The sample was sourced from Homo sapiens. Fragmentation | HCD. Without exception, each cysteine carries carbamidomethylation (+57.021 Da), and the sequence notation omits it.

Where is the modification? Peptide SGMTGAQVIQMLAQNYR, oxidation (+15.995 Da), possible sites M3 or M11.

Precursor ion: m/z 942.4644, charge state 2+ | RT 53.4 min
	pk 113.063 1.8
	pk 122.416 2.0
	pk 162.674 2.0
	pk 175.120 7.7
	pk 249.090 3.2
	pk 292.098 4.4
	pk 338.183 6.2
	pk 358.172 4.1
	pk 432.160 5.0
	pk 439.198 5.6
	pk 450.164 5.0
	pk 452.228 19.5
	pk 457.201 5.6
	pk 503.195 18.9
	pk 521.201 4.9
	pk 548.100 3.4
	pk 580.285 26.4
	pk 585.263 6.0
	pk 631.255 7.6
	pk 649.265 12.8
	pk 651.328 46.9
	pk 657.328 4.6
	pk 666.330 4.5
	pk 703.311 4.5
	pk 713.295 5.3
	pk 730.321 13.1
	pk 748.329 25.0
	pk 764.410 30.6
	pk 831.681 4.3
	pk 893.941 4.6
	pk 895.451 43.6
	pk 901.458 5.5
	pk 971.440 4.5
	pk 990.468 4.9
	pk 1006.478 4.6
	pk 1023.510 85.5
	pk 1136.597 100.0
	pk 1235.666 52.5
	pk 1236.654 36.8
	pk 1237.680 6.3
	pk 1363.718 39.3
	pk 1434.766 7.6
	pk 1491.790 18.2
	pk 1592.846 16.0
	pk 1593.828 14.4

site: M3 | peptide: SGM[Oxidation]TGAQVIQMLAQNYR. The site that agrees with y_8 at 1023.510, y_9 at 1136.597 and y_10 at 1235.666 is M3 and not M11.

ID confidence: confident, 99%
Fragment matches: 175.120 = y_1 | 338.183 = y_2 | 452.228 = y_3 | 580.285 = y_4 | 651.328 = y_5 | 764.410 = y_6 | 895.451 = y_7 | 1023.510 = y_8 | 1136.597 = y_9 | 1235.666 = y_10 | 1363.718 = y_11 | 1434.766 = y_12 | 1491.790 = y_13 | 1592.846 = y_14 | 292.098 = b_3 | 450.164 = b_5 | 521.201 = b_6 | 649.265 = b_7 | 748.329 = b_8 | 1006.478 = y_8-NH3 | 432.160 = b_5-H2O | 503.195 = b_6-H2O | 585.263 = b_7-CH4SO | 631.255 = b_7-H2O | 730.321 = b_8-H2O | 249.090 = M[Oxidation]T internal | 358.172 = TGAQ internal